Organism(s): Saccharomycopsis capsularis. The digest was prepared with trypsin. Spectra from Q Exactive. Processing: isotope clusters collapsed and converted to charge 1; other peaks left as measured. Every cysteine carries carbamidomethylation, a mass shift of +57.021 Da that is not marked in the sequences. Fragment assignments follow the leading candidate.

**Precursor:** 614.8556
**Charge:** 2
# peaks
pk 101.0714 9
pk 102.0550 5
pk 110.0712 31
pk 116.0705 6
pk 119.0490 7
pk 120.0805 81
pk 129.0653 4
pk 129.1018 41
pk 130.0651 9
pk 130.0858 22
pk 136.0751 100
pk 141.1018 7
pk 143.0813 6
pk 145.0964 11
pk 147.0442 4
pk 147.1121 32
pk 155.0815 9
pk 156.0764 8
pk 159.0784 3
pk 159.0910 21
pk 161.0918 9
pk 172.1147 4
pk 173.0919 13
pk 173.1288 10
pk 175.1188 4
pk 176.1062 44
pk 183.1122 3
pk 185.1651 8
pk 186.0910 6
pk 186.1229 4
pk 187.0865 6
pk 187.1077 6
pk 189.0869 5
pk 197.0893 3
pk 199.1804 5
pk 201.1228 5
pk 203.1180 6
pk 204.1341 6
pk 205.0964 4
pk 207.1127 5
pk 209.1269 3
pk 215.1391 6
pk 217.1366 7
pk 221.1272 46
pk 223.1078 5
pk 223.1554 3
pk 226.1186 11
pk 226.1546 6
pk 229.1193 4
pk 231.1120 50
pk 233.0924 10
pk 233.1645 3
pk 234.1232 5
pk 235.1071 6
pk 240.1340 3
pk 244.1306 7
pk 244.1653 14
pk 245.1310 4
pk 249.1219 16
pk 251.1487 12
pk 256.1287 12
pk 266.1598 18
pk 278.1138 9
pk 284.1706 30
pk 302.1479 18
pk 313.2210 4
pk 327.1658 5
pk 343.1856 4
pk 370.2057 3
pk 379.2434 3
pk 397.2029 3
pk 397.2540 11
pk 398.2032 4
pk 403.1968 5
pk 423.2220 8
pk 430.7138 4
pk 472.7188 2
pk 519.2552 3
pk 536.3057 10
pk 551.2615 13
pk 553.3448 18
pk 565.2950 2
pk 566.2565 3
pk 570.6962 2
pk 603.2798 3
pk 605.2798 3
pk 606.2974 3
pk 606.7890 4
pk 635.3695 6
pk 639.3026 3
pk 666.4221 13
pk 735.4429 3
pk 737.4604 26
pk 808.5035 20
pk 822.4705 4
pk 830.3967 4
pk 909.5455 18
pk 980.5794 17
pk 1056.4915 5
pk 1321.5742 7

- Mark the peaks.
  immonium H = 110.0712 | immonium F = 120.0805 | y1-H2O = 129.1018 | y1-NH3 = 130.0858 | int(AA) = 143.0813 | int(TA-CO) = 145.0964 | y1 = 147.1121 | int(TA-H2O) = 155.0815 | int(TA) = 173.0919 | a2 = 221.1272 | int(IH-CO) = 223.1554 | b2-H2O = 231.1120 | b2 = 249.1219 | int(IH) = 251.1487 | y2-H2O = 266.1598 | y2 = 284.1706 | b3-H2O = 302.1479 | y3-H2O = 379.2434 | y3 = 397.2540 | b4-H2O = 403.1968 | y5 = 553.3448 | y6 = 666.4221 | y7 = 737.4604 | y8 = 808.5035 | y9 = 909.5455 | y10 = 980.5794

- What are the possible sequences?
  1. FTATAALGVIHK: 0.99

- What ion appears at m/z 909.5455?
  mz=909.5455; ion=y9; description=the last 9 residues (TAALGVIHK), charge 1+

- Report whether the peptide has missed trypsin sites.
  The peptide contains none.